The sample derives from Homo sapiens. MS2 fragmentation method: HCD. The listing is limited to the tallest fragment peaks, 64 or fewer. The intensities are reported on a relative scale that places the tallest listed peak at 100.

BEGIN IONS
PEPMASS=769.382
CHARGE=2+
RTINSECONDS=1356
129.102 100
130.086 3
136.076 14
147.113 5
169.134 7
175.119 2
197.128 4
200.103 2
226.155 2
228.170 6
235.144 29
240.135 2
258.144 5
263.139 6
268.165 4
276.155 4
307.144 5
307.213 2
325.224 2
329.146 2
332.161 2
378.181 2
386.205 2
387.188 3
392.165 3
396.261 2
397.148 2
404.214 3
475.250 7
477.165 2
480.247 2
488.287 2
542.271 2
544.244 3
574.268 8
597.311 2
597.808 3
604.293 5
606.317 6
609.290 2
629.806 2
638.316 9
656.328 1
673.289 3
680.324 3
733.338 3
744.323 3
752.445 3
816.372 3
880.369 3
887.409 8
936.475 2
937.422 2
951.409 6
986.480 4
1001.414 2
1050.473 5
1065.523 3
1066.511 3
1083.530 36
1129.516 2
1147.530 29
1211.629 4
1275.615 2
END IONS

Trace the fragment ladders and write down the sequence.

The precursor m/z of 769.382 at charge 2+ translates to a neutral mass of 1536.749 Da.

The y-ion series, read from the C-terminus, with a start of 19.018 (water plus a proton):
y1 147.113: +128.095 = K
y2 276.155: +129.042 = E
y3 404.214: +128.059 = Q
y4 475.250: +71.036 = A
y5 604.293: +129.043 = E
y6 733.338: +129.045 = E
y7 880.369: +147.031 = M(+15.99)
y8 951.409: +71.040 = A
y9 1050.473: +99.064 = V
y10 1147.530: +97.057 = P
y11 1275.615: +128.085 = K
The whole peptide (MH+) lies 262.14 above the last y ion, matching tentatively V + Y, order unknown

b ladder from the N-terminus, baseline proton = 1.007:
b2 263.139: +262.132 = tentatively V + Y, order unknown
b4 488.287: +225.148 = tentatively K + P, order unknown

Sequence with mass gaps: <262.132>KPVAM[+15.9949]EEAQEK.

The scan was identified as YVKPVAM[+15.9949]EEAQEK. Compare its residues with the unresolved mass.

262.132 = YV (calculated 262.132)
The peptide's calculated mass is 1536.749 Da.

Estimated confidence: 99%
Peak assignments: y1-H2O = 129.102, y1-NH3 = 130.086, Y immonium = 136.076, y1 = 147.113, a2 = 235.144, y2-H2O = 258.144, b2 = 263.139, internal-PVA = 268.165, y2 = 276.155, internal-VKP = 325.224, internal-EAQ = 329.146, y3-H2O = 386.205, y3-NH3 = 387.188, internal-KPVA = 396.261, y3 = 404.214, y4 = 475.250, internal-AM[+15.9949]EE = 477.165, b4 = 488.287, y10-CH4SO(2+) = 542.271, internal-PVAM[+15.9949]E = 544.244, y10(2+) = 574.268, y5 = 604.293, y11-CH4SO(2+) = 606.317, y11-NH3(2+) = 629.806, y11(2+) = 638.316, internal-PVAM[+15.9949]EE = 673.289, y6 = 733.338, y7-CH4SO = 816.372, y7 = 880.369, y8-CH4SO = 887.409, y8 = 951.409, y9-CH4SO = 986.480, y9 = 1050.473, y10-CH4SO = 1083.530, y10-H2O = 1129.516, y10 = 1147.530, y11-CH4SO = 1211.629, y11 = 1275.615